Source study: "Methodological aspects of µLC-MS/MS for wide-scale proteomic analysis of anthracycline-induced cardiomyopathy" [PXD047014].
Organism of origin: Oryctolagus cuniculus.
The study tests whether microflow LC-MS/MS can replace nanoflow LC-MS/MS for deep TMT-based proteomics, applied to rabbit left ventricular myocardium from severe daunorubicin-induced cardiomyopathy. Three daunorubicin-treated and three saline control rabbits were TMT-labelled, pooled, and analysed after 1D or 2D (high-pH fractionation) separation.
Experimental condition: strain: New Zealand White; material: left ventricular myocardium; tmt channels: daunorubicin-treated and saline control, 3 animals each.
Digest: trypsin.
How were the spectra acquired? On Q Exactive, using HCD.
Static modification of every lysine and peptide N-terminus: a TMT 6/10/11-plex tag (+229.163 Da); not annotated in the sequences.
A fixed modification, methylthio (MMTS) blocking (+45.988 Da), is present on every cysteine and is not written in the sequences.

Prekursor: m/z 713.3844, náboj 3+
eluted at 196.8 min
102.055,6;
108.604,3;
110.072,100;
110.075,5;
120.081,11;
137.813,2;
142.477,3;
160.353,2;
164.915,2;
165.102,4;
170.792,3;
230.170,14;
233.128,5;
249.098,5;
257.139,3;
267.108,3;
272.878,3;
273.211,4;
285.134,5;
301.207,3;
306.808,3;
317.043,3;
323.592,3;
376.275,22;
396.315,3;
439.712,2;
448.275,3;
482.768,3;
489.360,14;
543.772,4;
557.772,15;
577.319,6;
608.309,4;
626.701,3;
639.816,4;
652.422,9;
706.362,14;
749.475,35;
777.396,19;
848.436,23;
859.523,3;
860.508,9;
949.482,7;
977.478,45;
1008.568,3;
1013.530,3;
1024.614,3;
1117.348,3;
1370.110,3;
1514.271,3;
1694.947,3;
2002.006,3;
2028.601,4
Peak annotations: {"immonium E": 102.055, "immonium H": 110.072, "immonium F": 120.081, "cleaved tag": 230.170, "int(EH-H2O)": 249.098, "int(HF-CO)": 257.139, "int(EH)": 267.108, "a1": 273.211, "int(HF)": 285.134, "b1": 301.207, "y1": 376.275, "b2": 448.275, "y2": 489.360, "b8 2+": 557.772, "b3": 577.319, "y3": 652.422, "b4": 706.362, "y4": 749.475, "b5": 777.396, "b6": 848.436, "y5-NH3": 860.508, "a7": 949.482, "b7": 977.478}
ID: AFEEAAEHFQPYIK (confidence 99%)
Mods: only the fixed ones; Elemental formula: C95[13C]8H150N20[15N]2O27; Mass error: +3.0 ppm; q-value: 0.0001; From protein: Calsequestrin-2 (CASQ2, P31235); Precursor neutral mass: 2137.131 Da; Order not shown by the fragments: F9-Q10